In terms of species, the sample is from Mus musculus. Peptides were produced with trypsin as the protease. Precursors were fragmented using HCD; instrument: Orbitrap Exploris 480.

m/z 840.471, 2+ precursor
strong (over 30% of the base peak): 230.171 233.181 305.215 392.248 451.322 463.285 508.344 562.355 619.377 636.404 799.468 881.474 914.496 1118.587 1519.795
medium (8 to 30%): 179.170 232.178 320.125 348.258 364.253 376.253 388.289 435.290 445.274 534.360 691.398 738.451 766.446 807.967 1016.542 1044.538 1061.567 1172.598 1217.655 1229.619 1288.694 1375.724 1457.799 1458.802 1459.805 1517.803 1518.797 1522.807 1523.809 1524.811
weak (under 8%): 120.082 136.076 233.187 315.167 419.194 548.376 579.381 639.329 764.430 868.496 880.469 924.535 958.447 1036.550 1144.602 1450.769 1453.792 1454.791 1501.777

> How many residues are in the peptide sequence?
The peptide is 10 residues long.

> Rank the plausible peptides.
* [+304.2071]-SAVGFDYQGK[+304.2071], probability 0.99

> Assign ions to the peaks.
immonium F at 120.082, immonium Y at 136.076, tag ion at 305.215, int. GFD at 320.125, a1 at 364.253, b1 at 392.248, int. VGFD at 419.194, a2 at 435.290, b2-H2O at 445.274, y1 at 451.322, b2 at 463.285, y2 at 508.344, a3 at 534.360, b3 at 562.355, b4 at 619.377, y3 at 636.404, a5 at 738.451, b5 at 766.446, y4 at 799.468, b6 at 881.474, y5 at 914.496, a7 at 1016.542, b7 at 1044.538, y6 at 1061.567, y7 at 1118.587, a8 at 1144.602, b8 at 1172.598, y8 at 1217.655, b9 at 1229.619, y9 at 1288.694

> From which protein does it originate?
Src substrate cortactin (Cttn, Q60598), residues 172 to 181.

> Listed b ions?
b1, b2, b3, b4, b5, b6, b7, b8 and b9.

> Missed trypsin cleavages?
Missed cleavages: none.

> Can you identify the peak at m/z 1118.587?
Ion: y7. m/z: 1118.587. Corresponds to the last 7 residues (GFDYQGK), charge 1+.